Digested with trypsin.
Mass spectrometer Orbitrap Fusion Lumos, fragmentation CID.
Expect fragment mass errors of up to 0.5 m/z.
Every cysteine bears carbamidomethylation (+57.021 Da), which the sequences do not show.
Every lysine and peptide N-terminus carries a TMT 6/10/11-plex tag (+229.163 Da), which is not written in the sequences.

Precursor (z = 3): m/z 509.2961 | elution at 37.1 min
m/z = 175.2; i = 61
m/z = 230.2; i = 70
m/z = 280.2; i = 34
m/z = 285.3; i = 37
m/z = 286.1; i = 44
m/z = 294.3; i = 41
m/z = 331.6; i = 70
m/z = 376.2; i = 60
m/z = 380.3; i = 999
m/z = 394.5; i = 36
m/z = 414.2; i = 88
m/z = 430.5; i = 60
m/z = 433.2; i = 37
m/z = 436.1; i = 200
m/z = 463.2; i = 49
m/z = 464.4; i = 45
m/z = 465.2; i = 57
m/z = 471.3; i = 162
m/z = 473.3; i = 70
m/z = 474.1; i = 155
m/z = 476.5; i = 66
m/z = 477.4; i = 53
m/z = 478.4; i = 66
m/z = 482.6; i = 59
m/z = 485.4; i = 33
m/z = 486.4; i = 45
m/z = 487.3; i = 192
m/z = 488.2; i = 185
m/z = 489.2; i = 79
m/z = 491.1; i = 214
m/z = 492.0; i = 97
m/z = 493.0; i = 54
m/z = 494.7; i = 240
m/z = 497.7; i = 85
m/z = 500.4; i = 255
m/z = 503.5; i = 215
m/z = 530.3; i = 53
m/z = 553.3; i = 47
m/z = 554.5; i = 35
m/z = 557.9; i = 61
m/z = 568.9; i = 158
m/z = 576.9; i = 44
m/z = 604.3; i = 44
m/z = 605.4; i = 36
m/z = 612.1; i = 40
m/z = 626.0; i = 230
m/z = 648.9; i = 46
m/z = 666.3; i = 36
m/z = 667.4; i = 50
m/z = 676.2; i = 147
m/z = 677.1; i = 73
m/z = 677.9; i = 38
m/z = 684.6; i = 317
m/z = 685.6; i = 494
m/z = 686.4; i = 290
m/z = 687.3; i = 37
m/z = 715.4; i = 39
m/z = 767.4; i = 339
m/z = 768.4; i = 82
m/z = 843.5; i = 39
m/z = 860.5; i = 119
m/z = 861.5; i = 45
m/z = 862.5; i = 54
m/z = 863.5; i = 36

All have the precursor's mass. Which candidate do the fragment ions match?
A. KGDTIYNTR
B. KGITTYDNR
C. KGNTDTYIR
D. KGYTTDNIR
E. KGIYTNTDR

A, peptide KGDTIYNTR.

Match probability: 99%
Assignments:
mz,ion
175.2,y1 +R
553.3,y4 +YNT
666.3,y5 +I
767.4,y6 +T
380.3,b3++ +KGD
860.5,b4 +T
487.3,b5++ +I
568.9,b6++ +Y
626.0,b7++ +N
676.2,b8++ +T
503.5,p-H2O+++
768.4,y6 isotope
861.5,b4 isotope